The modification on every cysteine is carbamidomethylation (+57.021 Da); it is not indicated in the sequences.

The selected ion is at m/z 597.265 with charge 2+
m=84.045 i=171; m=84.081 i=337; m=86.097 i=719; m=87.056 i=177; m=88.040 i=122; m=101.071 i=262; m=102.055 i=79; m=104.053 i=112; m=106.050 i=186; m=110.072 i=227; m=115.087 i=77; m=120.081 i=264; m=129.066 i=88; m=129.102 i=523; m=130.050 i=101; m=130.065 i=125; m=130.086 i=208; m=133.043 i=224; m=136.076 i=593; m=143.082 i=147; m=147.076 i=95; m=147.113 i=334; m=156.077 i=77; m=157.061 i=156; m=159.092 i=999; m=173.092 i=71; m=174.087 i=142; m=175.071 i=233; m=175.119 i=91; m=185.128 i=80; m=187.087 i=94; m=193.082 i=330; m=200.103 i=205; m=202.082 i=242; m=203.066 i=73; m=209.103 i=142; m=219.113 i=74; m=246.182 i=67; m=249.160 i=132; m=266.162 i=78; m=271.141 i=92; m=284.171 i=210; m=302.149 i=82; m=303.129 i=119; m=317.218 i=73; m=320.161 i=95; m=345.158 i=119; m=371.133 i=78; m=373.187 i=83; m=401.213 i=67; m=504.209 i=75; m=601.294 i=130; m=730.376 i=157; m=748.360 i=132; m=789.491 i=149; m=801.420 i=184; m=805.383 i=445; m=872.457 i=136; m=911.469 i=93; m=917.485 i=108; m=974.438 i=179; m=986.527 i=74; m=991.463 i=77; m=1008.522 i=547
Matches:
#1 DSWGFTTDHK [99%]
PTMs: none | Intensity explained: 39% | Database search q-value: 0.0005 | Residues the ladder does not order: D1-S2, T6-D8
What each peak is: 84.081 -> immonium K-NH3 | 88.040 -> a1 | 110.072 -> immonium H | 120.081 -> immonium F | 129.102 -> y1-H2O | 130.086 -> y1-NH3 | 147.113 -> y1 | 159.092 -> immonium W | 175.071 -> a2 | 203.066 -> b2 | 266.162 -> y2-H2O | 284.171 -> y2 | 371.133 -> b3-H2O | 601.294 -> y5 | 748.360 -> y6 | 805.383 -> y7 | 974.438 -> y8-NH3 | 991.463 -> y8

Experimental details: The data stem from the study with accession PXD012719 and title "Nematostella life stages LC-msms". The sample analysed here came from Nematostella vectensis. Proteins were digested with trypsin. Instrument | Q Exactive. Note that fragments of known charge are reported as if singly charged.